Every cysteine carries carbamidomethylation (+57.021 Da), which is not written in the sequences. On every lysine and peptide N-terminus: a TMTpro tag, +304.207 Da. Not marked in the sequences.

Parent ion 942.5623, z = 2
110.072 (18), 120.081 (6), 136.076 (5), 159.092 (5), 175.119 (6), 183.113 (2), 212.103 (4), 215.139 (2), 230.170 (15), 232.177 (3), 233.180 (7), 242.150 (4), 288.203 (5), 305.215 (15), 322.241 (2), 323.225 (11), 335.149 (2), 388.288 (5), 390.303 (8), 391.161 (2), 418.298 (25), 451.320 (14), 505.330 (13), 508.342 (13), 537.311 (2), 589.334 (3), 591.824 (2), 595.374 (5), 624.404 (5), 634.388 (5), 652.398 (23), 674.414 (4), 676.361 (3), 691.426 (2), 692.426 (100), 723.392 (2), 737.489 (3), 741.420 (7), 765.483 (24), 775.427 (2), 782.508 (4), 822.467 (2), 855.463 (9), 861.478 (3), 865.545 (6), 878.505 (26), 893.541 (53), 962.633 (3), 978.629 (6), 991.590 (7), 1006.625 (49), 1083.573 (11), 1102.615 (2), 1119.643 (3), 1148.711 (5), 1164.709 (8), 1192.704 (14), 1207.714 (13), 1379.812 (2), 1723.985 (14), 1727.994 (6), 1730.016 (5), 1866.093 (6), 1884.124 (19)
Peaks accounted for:
- y1+, 451.320
- y2+, 508.342
- y3+, 595.374
- y4+, 692.426
- y5+, 878.505
- y6+, 991.590
- y7+, 1119.643
- y9+, 1379.812
- b1+, 418.298
- b2+, 505.330
- b3+, 652.398
- b4+, 765.483
- b5+, 893.541
- b6+, 1006.625
- b7+, 1192.704
- y4-H2O+, 674.414
- y5-NH3+, 861.478
- y7-NH3+, 1102.615
- b3-H2O+, 634.388
- a1+, 390.303
- a3+, 624.404
- a4+, 737.489
- a5+, 865.545
- a6+, 978.629
- a7+, 1164.709
- precursor+, 1884.124
- int. LQ, 242.150
- imm(F), 120.081
- imm(W), 159.092
- cleaved tag, 305.215
Proposed peptide: LSFLQLWPSGK, secure, 99%
Mods: only the fixed ones | Calculated monoisotopic mass: 1883.1166 Da | Precursor mass error: -3.5 ppm | Bond coverage: 10 of 10 | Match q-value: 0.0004 | Protein: Endoglin (ENG, A0A9F2R3E2) | Residues whose order the peaks leave open: none

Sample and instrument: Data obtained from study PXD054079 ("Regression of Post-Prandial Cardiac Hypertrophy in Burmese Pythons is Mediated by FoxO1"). The specimen is from Python bivittatus. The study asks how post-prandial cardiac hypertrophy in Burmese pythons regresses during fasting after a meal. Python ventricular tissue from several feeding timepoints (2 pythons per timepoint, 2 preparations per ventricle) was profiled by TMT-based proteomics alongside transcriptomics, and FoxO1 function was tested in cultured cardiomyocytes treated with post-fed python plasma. Sample details: material: heart ventricle tissue; mixed: pooled feeding timepoints (TMT multiplex). The enzyme used for digestion was trypsin. The data come from Q Exactive HF-X. Fragment m/z values are singly charged equivalents where a charge could be assigned, and as recorded otherwise.